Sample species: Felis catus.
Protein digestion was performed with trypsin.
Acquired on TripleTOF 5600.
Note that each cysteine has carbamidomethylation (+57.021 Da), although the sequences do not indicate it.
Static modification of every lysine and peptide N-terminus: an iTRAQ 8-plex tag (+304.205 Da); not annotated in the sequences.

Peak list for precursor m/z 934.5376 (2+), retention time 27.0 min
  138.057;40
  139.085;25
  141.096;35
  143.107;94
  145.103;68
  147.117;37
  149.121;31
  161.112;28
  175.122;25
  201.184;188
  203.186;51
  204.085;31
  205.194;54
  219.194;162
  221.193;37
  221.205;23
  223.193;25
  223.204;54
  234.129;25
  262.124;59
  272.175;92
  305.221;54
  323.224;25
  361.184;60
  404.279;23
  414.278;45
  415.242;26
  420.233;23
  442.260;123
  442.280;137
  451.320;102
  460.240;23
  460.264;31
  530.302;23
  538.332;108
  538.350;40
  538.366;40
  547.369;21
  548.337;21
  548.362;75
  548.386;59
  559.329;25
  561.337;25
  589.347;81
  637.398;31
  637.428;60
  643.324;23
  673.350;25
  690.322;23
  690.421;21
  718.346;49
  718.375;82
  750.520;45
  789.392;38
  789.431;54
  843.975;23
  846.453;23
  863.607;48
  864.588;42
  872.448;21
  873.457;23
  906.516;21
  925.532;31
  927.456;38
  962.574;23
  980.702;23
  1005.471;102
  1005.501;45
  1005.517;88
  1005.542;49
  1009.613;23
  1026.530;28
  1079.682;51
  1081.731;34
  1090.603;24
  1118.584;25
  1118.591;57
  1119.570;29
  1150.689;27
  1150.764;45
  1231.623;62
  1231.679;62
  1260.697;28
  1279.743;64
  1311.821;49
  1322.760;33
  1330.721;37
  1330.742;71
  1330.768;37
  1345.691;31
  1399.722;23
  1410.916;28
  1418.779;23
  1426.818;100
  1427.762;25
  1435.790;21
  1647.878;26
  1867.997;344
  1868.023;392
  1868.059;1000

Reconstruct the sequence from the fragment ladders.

Precursor record: m/z 934.5376 | charge 2+ | neutral mass 1867.061 Da.

Series: y; read from: C-terminus; start: water plus a proton (19.018):
y1 451.320: +432.302 = K(+304.21)
y2 538.350: +87.030 = S
y3 637.428: +99.078 = V
y4 750.520: +113.092 = L/I
y5 863.607: +113.087 = L/I
y7 1079.682: +216.075 = a gap that fits D + T, or E + S (order open)
y9 1279.743: +200.061 = a gap that fits A + E (order open)
y10 1426.818: +147.075 = F
Mass difference, last y ion to MH+: 441.25 = H with the terminal +304.21

The b ions, taken from the N-terminus, build up from a proton (1.007):
b1 442.280: +441.273 = H with the terminal +304.21
b2 589.347: +147.067 = F
b3 718.375: +129.028 = E
b4 789.431: +71.056 = A
b6 1005.501: +216.070 = a gap that fits D + T, or E + S (order open)
b7 1118.584: +113.083 = L/I
b8 1231.679: +113.095 = L/I
Mass difference, last b ion to MH+ minus H2O: 618.38 = a gap that fits K(+304.21) + W (order open)

These singly charged ions give only part of the sequence: HFEA<gap 216.070>LLVSK. I and L are not distinguished.

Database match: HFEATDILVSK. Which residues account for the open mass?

- TD: calculated 216.075, observed 216.070
Its calculated mass is 1867.066 Da, and the precursor gives 1867.061.

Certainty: 99%
Fragment ions:
414.28: a1
442.28: b1
451.32: y1
538.35: y2
561.34: a2
589.35: b2
637.43: y3
718.38: b3
750.52: y4
789.43: b4
863.61: y5
872.45: b5-H2O
873.46: b5-H2O 13C
925.53: prec-H2O 2+
1005.50: b6
1079.68: y7
1118.58: b7
1150.69: y8
1231.68: b8
1279.74: y9
1330.72: b9
1426.82: y10